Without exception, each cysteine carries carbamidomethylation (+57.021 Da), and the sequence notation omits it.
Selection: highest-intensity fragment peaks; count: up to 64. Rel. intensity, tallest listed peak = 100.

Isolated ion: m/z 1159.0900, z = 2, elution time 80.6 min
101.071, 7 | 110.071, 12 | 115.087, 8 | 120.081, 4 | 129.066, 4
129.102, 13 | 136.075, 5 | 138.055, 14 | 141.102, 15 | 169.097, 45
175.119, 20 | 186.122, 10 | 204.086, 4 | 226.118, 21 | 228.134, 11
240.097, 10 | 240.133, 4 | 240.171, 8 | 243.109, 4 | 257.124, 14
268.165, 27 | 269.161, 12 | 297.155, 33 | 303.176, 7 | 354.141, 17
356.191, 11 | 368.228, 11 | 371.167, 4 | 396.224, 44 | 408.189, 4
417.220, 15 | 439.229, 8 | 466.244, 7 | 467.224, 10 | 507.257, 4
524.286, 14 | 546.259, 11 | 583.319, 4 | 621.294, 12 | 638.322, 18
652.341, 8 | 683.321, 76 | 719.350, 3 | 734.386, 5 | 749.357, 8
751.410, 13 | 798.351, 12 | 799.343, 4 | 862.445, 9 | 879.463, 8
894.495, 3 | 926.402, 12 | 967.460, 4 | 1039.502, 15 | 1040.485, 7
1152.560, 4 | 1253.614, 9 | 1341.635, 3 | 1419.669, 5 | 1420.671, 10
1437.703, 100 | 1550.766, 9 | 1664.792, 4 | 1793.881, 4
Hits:
1. GAPAVQQNIPSTLLQDHENQR picked at isotope +1	probable
Modified residues: none; Source protein: Actin nucleation-promoting factor WAS (WAS, P42768); Precursor neutral mass: 2316.165 Da (M+1 peak); Residues the ladder does not order: G1-A2, P10-S11
Interpreted peaks:
101.071, 7 [a2] | 110.071, 12 [immonium H] | 115.087, 8 [unknown] | 120.081, 4 [unknown] | 129.066, 4 [b2]
129.102, 13 [unknown] | 136.075, 5 [unknown] | 138.055, 14 [unknown] | 141.102, 15 [AP-CO internal] | 169.097, 45 [AP internal]
175.119, 20 [y1] | 186.122, 10 [unknown] | 204.086, 4 [unknown] | 226.118, 21 [b3] | 228.134, 11 [VQ internal]
240.097, 10 [unknown] | 240.133, 4 [APA internal] | 240.171, 8 [unknown] | 243.109, 4 [QN internal] | 257.124, 14 [QQ internal]
268.165, 27 [PAV internal] | 269.161, 12 [a4] | 297.155, 33 [b4] | 303.176, 7 [y2] | 354.141, 17 [unknown]
356.191, 11 [VQQ internal] | 368.228, 11 [a5] | 371.167, 4 [QQN internal] | 396.224, 44 [b5] | 408.189, 4 [unknown]
417.220, 15 [y3] | 439.229, 8 [unknown] | 466.244, 7 [unknown] | 467.224, 10 [unknown] | 507.257, 4 [b6-NH3]
524.286, 14 [b6] | 546.259, 11 [y4] | 583.319, 4 [unknown] | 621.294, 12 [unknown] | 638.322, 18 [PAVQQN internal]
652.341, 8 [b7] | 683.321, 76 [y5] | 719.350, 3 [y12²⁺] | 734.386, 5 [unknown] | 749.357, 8 [b8-NH3]
751.410, 13 [unknown] | 798.351, 12 [y6] | 799.343, 4 [unknown] | 862.445, 9 [b9-NH3] | 879.463, 8 [b9]
894.495, 3 [unknown] | 926.402, 12 [y7] | 967.460, 4 [unknown] | 1039.502, 15 [y8] | 1040.485, 7 [unknown]
1152.560, 4 [y9] | 1253.614, 9 [y10] | 1341.635, 3 [unknown] | 1419.669, 5 [y12-H2O] | 1420.671, 10 [y12-NH3]
1437.703, 100 [y12] | 1550.766, 9 [y13] | 1664.792, 4 [unknown] | 1793.881, 4 [unknown]

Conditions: Sample organism: Homo sapiens. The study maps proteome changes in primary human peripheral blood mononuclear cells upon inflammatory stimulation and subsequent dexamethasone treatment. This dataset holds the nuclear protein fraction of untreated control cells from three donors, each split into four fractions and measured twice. Nuclear protein extracts of untreated PBMCs, split into four fractions, digested and analysed by LC-MS/MS on a Q Exactive high-resolution mass spectrometer. Sample details: material: peripheral blood mononuclear cells; treatment: untreated control; extract: nuclear proteins; method: Q Exactive LC-MS/MS. The digestion used trypsin. Fragmentation by HCD.